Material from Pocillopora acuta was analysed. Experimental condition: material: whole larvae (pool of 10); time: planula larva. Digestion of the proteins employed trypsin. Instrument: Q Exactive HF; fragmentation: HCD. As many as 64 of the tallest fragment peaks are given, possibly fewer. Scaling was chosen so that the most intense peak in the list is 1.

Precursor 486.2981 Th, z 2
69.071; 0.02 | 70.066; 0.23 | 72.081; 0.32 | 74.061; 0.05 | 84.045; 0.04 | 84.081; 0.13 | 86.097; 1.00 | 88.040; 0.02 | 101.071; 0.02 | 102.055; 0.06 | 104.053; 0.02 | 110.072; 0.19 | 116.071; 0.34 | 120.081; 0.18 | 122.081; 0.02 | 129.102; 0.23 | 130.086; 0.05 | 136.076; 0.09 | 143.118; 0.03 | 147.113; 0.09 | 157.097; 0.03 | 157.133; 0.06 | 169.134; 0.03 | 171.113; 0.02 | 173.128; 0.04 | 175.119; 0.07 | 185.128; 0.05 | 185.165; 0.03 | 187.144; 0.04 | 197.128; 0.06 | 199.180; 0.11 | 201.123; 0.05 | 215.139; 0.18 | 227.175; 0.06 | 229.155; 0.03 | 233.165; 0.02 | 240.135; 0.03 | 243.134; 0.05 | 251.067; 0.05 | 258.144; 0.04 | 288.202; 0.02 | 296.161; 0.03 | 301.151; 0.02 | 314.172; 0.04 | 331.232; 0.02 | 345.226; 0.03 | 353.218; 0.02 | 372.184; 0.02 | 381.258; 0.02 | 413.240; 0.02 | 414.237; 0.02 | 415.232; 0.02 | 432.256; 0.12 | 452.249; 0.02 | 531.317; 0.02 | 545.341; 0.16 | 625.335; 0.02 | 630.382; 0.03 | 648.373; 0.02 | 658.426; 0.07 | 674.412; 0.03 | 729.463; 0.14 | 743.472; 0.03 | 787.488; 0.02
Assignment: EIALLSGIR
Certainty: 0.99
Alternative assignments: none found
Formula: C43H78N12O13; Precursor error: +0.5 ppm; Share of listed intensity explained: 41%; Backbone bonds with an ion: 7 of 8; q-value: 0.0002; Order taken from the database: E1-I2
Peaks accounted for:
84.045	imm E-18
86.097	imm L/I
102.055	a1
175.119	y1
215.139	a2
240.135	internal LSG-18
243.134	b2
258.144	internal LSG
288.202	y2
296.161	b3-18
314.172	b3
345.226	y3
415.232	y4-17
432.256	y4
545.341	y5
658.426	y6
729.463	y7
Another precursor seems to contribute: ILIVAELAK [z=2] - y1 147.113, b2 227.175, y3 331.232, y5 531.317, y6 630.382, y7 743.472